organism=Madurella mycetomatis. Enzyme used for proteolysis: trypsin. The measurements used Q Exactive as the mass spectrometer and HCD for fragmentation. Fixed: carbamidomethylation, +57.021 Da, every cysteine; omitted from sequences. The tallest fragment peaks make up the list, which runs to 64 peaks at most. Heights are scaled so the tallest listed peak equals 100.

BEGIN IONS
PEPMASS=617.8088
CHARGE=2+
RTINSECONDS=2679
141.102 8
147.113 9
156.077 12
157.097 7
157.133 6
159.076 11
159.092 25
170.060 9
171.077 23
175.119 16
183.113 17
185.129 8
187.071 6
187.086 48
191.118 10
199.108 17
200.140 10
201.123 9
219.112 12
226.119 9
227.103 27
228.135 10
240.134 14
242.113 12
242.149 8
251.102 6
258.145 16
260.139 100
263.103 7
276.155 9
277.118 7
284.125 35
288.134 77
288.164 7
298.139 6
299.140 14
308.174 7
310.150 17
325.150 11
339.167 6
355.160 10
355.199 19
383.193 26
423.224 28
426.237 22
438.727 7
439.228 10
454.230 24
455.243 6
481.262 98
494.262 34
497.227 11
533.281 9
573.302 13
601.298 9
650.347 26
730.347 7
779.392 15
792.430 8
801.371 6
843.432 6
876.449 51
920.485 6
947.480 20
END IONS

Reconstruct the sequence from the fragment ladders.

Precursor at m/z 617.8088 and 2+, hence neutral mass 1233.603 Da.

The y series is read from the C-terminus and starts from water plus a proton (19.018):
y1 147.113: +128.095 = K
y2 276.155: +129.042 = E
y3 423.224: +147.069 = F
y4 494.262: +71.038 = A
y 650.347: +156.085 = a gap (could be R, or G + V, in either order)
y 779.392: +129.045 = E
y 876.449: +97.057 = P
y 947.480: +71.031 = A
Intact peptide (MH+) less the final y ion: 287.13 = a gap (could be M + R, or T + W, in either order)

These steps get as far as <gap 287.13>APE<gap 156.085>AFEK, leaving the gaps open.

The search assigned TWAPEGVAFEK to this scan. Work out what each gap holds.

287.13: TW, 287.127 by calculation
156.085: GV, 156.090 by calculation
Total: 1233.603 Da calculated, 1233.603 Da from the precursor.

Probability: 0.99
Assignments: 260.139 [a2], 288.134 [b2], 876.449 [y8], 284.125 [int(PEG)], 494.262 [y4], 423.224 [y3], 383.193 [int(PEGV)], 650.347 [y6], 159.092 [imm W], 454.230 [int(PEGVA)], 947.480 [y9], 258.145 [y2-H2O], 779.392 [y7], 228.135 [int(GVA)], 355.160 [int(APEG)], 276.155 [y2], 147.113 [y1], 601.298 [int(PEGVAF)], 438.727 [y8 2+], 288.164 [y5-H2O 2+], 298.139 [int(APE)]